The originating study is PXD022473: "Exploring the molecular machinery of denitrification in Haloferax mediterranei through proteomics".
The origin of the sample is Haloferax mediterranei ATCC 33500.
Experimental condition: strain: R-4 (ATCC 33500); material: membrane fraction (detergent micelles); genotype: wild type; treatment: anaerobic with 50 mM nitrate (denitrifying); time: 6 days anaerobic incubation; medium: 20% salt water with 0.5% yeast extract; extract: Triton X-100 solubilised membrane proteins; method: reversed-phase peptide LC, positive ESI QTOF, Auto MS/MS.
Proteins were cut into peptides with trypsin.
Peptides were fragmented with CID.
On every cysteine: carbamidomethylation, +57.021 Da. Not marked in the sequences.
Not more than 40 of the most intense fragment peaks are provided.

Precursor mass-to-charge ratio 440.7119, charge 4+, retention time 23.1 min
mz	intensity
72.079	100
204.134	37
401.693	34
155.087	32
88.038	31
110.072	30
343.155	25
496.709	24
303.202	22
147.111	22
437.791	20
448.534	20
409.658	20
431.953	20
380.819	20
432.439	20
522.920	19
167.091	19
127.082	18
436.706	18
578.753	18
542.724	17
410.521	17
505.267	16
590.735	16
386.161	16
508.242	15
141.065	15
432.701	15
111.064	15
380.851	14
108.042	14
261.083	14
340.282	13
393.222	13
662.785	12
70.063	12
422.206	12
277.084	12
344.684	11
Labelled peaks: 147.111 y1+ +K | 204.134 y2+ +G | 303.202 y3+ +V | 505.267 y5+ +SD | 343.155 b9+++ | 578.753 b10++ +E | 386.161 b10+++ | 662.785 b12-H2O++ | 167.091 a2+ | 72.079 imm V | 88.038 imm D | 110.072 imm H
Top hit: GHHNDLTHDEVSDVGK
Estimated confidence: probable
Next best: none in contention
Calculated monoisotopic mass: 1758.7921 Da | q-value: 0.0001 | Protein: Dimethyl sulfoxide reductase (dmsA, I3R6N6) | Precursor neutral mass: 1758.818 Da | Order taken from the database: G1-D9, S12-D13